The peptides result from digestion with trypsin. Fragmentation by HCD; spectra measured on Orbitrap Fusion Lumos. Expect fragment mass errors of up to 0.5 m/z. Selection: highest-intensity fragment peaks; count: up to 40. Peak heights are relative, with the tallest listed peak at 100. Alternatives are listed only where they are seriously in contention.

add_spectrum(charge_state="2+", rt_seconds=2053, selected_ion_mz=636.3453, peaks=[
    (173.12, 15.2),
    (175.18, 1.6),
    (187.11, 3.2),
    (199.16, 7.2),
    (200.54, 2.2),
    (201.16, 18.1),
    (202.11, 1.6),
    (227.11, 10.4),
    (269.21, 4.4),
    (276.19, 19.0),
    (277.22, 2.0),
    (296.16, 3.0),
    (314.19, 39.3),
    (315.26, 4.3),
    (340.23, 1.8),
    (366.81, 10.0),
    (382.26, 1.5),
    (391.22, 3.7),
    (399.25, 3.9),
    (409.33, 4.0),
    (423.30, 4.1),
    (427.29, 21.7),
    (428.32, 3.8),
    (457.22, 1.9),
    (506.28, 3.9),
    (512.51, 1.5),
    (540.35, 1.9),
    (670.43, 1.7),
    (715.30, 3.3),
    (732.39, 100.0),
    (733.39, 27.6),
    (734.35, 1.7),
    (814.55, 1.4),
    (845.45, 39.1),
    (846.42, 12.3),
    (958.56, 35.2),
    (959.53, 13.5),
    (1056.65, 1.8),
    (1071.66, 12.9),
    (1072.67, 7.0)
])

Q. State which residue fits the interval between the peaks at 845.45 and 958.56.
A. Delta = 113.11; match: leucine or isoleucine (L/I) (residue mass 113.08).

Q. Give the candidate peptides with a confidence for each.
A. SIIIIPEDDTR
ID confidence: very high

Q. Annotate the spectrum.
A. 173.12 a2, 175.18 y1, 201.16 b2, 276.19 y2, 296.16 b3-H2O, 314.19 b3, 366.81 y6++, 391.22 y3, 399.25 a4, 409.33 b4-H2O, 423.30 y7++, 427.29 b4, 428.32 b4 M+1, 506.28 y4, 715.30 y6-NH3, 732.39 y6, 733.39 y6 M+1, 845.45 y7, 846.42 y7 M+1, 958.56 y8, 959.53 y8 M+1, 1071.66 y9, 1072.67 y9 M+1

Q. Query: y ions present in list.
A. y1, y2, y3, y4, y6, y7, y8 and y9.